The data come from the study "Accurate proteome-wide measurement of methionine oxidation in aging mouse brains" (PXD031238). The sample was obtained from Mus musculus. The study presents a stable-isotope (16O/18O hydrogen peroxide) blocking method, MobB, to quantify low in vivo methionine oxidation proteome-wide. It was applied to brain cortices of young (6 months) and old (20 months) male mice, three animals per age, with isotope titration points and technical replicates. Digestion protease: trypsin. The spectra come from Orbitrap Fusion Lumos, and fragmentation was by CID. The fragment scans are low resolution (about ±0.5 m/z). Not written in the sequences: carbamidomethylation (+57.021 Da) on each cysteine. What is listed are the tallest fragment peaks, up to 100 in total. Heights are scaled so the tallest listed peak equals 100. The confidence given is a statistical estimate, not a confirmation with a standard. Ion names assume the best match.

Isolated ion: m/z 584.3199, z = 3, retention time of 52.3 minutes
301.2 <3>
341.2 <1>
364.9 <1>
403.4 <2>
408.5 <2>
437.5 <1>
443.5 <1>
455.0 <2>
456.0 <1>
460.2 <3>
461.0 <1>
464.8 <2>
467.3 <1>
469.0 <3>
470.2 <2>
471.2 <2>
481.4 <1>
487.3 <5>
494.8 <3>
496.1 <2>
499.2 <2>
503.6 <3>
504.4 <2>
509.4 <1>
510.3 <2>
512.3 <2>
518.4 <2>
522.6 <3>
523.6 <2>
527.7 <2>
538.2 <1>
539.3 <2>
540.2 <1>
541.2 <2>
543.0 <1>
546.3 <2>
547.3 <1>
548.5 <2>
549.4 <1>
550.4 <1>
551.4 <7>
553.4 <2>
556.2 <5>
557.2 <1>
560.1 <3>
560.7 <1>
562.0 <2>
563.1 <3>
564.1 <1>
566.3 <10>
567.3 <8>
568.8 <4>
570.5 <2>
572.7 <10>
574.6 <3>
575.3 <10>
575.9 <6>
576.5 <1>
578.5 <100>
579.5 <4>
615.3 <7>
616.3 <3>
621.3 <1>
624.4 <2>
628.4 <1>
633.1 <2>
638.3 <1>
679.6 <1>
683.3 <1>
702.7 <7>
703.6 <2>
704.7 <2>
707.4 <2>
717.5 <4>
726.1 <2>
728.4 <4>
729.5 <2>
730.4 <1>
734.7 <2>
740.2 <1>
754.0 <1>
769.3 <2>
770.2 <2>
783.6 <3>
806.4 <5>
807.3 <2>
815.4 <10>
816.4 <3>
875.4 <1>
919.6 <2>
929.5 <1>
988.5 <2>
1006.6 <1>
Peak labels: y3 at 301.2 | y4 at 487.3 | y5 at 615.3 | y6 at 728.4 | y7 at 815.4 | y14^2 at 783.6 | b10^2 at 512.3 | b11^2 at 568.8 | b8-17 at 806.4 | p-18^3 at 578.5 | y5+i at 616.3 | y6+i at 729.5 | b8-17+i at 807.3 | y7+i at 816.4
Assignment: QGPSKPEVLSIQWPGK 99%
Modifications: none
Molecular formula: C80H127N21O23
Precursor error: -2.0 ppm
Intensity explained: 45%
Organism: Mus musculus
Order taken from the database: Q1-G2, P3-L9, P14-K16